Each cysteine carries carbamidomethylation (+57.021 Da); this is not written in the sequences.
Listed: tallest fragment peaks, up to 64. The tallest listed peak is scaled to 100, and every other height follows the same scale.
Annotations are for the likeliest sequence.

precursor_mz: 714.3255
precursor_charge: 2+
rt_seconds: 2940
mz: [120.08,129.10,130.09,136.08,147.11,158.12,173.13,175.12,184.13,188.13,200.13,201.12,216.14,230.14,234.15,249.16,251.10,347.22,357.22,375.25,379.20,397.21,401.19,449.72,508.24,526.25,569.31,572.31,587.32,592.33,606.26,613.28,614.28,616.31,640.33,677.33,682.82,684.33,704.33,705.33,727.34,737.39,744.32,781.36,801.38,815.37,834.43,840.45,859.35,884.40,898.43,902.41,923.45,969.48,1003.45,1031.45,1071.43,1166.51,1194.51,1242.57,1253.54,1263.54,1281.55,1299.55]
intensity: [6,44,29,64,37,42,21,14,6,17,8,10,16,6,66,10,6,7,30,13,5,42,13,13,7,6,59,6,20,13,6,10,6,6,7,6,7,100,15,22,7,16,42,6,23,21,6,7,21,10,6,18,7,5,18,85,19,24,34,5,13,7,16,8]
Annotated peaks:
147.11	y1 +K
234.15	y2 +S
397.21	y3 +Y
526.25	y4 +E
613.28	y5 +S
744.32	y6 +M
859.35	y7 +N[Deamidated]
1071.43	y9 +PD
614.28	y10(2+) +R
201.12	b2 +SI
357.22	b3 +R
569.31	b5 +PD
684.33	b6 +N[Deamidated]
815.37	b7 +M
902.41	b8 +S
1031.45	b9 +E
1194.51	b10 +Y
1281.55	b11 +S
129.10	y1-H2O
130.09	y1-NH3
216.14	y2-H2O
379.20	y3-H2O
508.24	y4-H2O
884.40	b8-H2O
1263.54	b11-H2O
173.13	a2
1003.45	a9
1166.51	a10
1253.54	a11
705.33	p-H2O(2+)
251.10	internal-YS
136.08	imm(Y)
Best match: SIRPDN[Deamidated]MSEYSK [near certain, 99%]
Modified residues: deamidation on N6 | Mass error: -2.4 ppm | Share of listed intensity explained: 73% | Cleavages seen: 9 of 11 | Neutral mass: 1426.636 Da | Residues the ladder does not order: S1-I2, P4-D5

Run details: organism=Homo sapiens. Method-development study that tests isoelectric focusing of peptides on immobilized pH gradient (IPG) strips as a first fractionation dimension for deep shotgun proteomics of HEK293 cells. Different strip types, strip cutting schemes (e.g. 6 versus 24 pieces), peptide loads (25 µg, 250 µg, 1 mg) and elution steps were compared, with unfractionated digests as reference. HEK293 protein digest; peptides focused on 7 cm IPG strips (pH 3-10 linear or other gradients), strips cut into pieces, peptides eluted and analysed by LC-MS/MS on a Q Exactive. Proteins were proteolysed with trypsin. Tandem mass spectra were obtained by HCD.